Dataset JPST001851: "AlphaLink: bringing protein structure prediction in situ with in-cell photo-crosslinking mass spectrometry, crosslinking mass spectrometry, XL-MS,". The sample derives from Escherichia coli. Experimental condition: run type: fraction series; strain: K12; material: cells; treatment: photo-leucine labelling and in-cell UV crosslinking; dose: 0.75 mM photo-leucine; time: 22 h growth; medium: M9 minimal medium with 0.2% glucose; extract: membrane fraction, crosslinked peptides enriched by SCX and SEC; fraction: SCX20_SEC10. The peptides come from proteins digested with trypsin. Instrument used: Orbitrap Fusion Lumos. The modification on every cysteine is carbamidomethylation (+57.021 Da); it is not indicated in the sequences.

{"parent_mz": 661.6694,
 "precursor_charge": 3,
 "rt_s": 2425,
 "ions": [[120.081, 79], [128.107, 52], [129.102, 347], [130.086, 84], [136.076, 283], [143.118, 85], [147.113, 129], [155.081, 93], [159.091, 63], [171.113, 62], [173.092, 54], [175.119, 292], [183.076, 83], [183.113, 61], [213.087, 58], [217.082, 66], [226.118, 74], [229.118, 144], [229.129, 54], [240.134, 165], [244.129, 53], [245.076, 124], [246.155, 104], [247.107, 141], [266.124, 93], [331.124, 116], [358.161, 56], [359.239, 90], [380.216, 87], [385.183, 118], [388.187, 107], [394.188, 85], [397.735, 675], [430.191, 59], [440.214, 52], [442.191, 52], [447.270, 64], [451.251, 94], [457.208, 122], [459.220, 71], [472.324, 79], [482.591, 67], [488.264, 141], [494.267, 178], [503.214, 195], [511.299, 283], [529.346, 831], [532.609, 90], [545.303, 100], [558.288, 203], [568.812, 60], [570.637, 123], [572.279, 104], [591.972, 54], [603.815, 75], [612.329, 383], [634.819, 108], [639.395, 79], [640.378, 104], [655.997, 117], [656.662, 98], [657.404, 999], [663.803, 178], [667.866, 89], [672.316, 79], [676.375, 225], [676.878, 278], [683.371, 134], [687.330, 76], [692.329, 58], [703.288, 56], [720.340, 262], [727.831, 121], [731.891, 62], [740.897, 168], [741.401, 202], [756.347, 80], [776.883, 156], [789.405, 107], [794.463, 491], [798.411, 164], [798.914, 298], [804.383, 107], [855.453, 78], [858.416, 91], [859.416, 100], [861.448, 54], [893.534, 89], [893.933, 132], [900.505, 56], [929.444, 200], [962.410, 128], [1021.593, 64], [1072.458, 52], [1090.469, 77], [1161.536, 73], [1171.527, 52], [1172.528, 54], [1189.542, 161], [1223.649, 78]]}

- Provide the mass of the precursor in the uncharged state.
  The neutral mass is 1981.986 Da, from (m/z − 1.00728) × 3.

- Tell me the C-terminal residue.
  Arginine, written R.

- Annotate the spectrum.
  136.076 → imm Y
143.118 → internal AV-CO
171.113 → internal AV
175.119 → y1
217.082 → internal DE-CO
229.118 → internal LD
229.129 → y2-NH3
245.076 → internal DE
246.155 → y2
247.107 → a2
266.124 → internal HQ
331.124 → internal SDGA
358.161 → internal LDE
359.239 → y3
388.187 → b3
397.735 → y7²⁺
447.270 → y8²⁺
472.324 → y4
503.214 → b4
511.299 → y10²⁺
529.346 → y5
532.609 → y15³⁺
568.812 → y11²⁺
603.815 → y12-NH3²⁺
612.329 → y12²⁺
640.378 → y6-NH3
655.997 → precursor-NH3³⁺
657.404 → y6
663.803 → b12²⁺
667.866 → y13-NH3²⁺
676.375 → y13²⁺
676.878 → y13²⁺ iso1
727.831 → b13²⁺
731.891 → y14-H2O²⁺
740.897 → y14²⁺
741.401 → y14²⁺ iso1
756.347 → b14²⁺
789.405 → y15-H2O²⁺
794.463 → y7
798.411 → y15²⁺
798.914 → y15²⁺ iso1
893.534 → y8
962.410 → b8
1021.593 → y10
1072.458 → b10-H2O
1090.469 → b10
1161.536 → a11
1171.527 → b11-H2O
1172.528 → b11-H2O iso1
1189.542 → b11
1223.649 → y12

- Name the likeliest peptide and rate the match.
  [Gln->pyro-Glu]-QYLDEKSDGAVHQGIIAR
Confidence in the match: firm, 99%